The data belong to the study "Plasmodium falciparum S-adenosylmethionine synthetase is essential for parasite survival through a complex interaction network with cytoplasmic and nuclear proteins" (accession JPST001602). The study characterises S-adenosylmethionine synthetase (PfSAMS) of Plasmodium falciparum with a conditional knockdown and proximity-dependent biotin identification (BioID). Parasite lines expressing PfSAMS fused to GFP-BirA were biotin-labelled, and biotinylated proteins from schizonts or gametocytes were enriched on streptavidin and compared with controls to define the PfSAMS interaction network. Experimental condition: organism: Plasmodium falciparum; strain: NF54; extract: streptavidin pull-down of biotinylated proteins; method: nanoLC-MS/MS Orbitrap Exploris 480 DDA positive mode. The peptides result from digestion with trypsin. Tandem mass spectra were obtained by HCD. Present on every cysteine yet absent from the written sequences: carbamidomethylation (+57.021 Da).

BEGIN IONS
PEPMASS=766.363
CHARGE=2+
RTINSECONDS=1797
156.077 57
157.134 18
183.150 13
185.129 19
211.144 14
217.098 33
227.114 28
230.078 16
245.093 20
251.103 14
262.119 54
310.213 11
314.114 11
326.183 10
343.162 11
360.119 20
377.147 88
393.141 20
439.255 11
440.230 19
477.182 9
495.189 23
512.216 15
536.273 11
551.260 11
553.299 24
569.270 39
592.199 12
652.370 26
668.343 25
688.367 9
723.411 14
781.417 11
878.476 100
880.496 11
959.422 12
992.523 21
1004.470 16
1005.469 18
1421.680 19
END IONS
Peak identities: y1 = 156.077 | y2 = 227.114 | y3 = 326.183 | y4 = 440.230 | y5 = 569.270 | y6 = 668.343 | y7 = 781.417 | y8 = 878.476 | y9 = 992.523 | b2 = 262.119 | b3 = 377.147 | y5-H2O = 551.260 | b2-NH3 = 245.093 | b3-NH3 = 360.119 | internal PL-CO = 183.150 | internal PL = 211.144 | internal ND = 230.078 | internal PLV = 310.213 | internal VEN = 343.162 | internal NDY = 393.141 | internal PLVE = 439.255 | internal PLVEN = 553.299 | internal PLVENV = 652.370
Best match: FNDYNPLVENVAH
Estimated probability: 99%
Modified residues: none; Calculated monoisotopic mass: 1530.7103 Da; Bond coverage: 11 of 12; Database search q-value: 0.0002; Precursor neutral mass: 1530.711 Da; Specificity: one end was not made by the enzyme; Stretches of unproven order: F1-N2